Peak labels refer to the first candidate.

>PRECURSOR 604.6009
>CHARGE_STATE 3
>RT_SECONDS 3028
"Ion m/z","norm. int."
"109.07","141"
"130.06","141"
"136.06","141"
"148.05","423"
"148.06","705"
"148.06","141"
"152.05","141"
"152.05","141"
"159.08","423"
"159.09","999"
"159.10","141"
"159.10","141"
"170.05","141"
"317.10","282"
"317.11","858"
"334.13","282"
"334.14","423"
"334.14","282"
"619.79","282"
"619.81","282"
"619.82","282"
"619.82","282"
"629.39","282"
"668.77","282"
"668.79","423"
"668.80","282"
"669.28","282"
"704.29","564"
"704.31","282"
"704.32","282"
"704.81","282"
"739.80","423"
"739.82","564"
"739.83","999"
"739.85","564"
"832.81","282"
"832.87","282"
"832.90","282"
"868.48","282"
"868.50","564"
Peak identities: 148.06 -> y1, 159.09 -> immonium W, 334.14 -> y2, 619.81 -> b11-H3PO4 2+, 668.79 -> b11 2+, 704.31 -> b12 2+, 704.32 -> b5-NH3, 704.81 -> b12 2+ M+1, 739.82 -> b13 2+, 832.87 -> b14 2+
Top candidate: RRS[Phospho]QLEGEQGDAAWE
ID confidence: very likely
PTMs: phosphorylation on S3; Monoisotopic mass: 1810.7636 Da; Error: +9.5 ppm; Intensity explained: 27%; Bonds covered: 4 of 14; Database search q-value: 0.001; Order not fixed by the main ion series: R1-D11

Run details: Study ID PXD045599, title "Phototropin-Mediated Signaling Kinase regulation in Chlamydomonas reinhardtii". The sample derives from Chlamydomonas reinhardtii. The protein sample was treated with trypsin for digestion. The mass spectrometer was TripleTOF 5600.